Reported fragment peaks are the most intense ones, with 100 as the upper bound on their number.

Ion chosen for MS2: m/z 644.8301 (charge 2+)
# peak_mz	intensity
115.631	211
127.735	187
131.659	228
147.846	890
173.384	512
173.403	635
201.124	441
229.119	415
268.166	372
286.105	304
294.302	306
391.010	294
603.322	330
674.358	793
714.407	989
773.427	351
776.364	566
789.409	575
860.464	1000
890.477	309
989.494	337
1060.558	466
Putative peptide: LDAESVAWLER, probability 0.99
Mods: none
Error: -0.2 ppm
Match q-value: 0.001
From protein: Energy-dependent translational throttle protein EttA (ettA, A0A0D8FU70)
Position in protein: 204-214
Peptide ends: one end was not made by the enzyme
Order taken from the database: L1-D2, W8-R11
Annotated peaks: a2 at 201.124, b2 at 229.119, y4 at 603.322, y5 at 674.358, y6 at 773.427, y7 at 860.464, y8 at 989.494, y9 at 1060.558

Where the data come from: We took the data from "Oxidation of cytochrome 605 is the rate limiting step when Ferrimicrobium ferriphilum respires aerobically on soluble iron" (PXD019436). Species of origin: Ferrimicrobium acidiphilum DSM 19497. Sample details: run type: fraction series; strain: DSM 19497; material: cells; fraction: basic reverse phase fraction 08. Cleaved with trypsin. Setup: Orbitrap Fusion, HCD.